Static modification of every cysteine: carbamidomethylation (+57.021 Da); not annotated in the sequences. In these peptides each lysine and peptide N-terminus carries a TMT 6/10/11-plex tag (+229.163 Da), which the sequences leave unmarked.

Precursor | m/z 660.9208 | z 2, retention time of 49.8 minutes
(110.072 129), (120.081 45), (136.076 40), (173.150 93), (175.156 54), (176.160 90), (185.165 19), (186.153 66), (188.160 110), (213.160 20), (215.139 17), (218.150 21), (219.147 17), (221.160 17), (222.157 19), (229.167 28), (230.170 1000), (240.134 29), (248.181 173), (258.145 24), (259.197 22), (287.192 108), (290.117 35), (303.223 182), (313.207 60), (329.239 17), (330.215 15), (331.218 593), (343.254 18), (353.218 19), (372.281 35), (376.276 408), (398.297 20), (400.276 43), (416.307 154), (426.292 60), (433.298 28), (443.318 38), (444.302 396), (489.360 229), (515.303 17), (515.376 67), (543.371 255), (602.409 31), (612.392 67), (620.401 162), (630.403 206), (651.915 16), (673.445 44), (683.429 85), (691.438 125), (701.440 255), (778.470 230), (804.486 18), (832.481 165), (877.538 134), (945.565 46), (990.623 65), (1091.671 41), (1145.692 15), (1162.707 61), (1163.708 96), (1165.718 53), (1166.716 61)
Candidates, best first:
* TIVSAMLK - 0.99
Chemical formula: C54[13C]8H111N11[15N]2O15S
Monoisotopic mass: 1319.8252 Da
Intensity explained: 75%
Backbone bonds with an ion: 7 of 7
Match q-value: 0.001
Protein match: Putative papain-like cysteine prorease (Pfa_SERA4, A0A0E4B3F5)
Residues: 117-124
Taxon: Plasmodium falciparum
Peaks accounted for: 185.165 is int. IV-CO; 213.160 is int. IV; 230.170 is whole tag; 240.134 is int. VSA-H2O; 258.145 is int. VSA; 290.117 is int. SAM; 303.223 is a1; 331.218 is b1; 376.276 is y1; 416.307 is a2; 426.292 is b2-H2O; 444.302 is b2; 489.360 is y2; 515.376 is a3; 543.371 is b3; 602.409 is a4; 612.392 is b4-H2O; 620.401 is y3; 630.403 is b4; 651.915 is precursor-H2O++; 673.445 is a5; 683.429 is b5-H2O; 691.438 is y4; 701.440 is b5; 778.470 is y5; 804.486 is a6; 832.481 is b6; 877.538 is y6; 945.565 is b7; 990.623 is y7

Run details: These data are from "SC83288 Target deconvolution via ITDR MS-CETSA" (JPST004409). The sample was prepared from Plasmodium falciparum. The sample: run type: fraction series; material: live cells; treatment: SC83288 dose series and vehicle (DMSO); thermal challenge temperature: 37 °C; TMT channels: 10-point SC83288 concentration range and DMSO; fraction: 8. Proteins were subjected to digestion with trypsin. Run on Q Exactive, fragmented with HCD.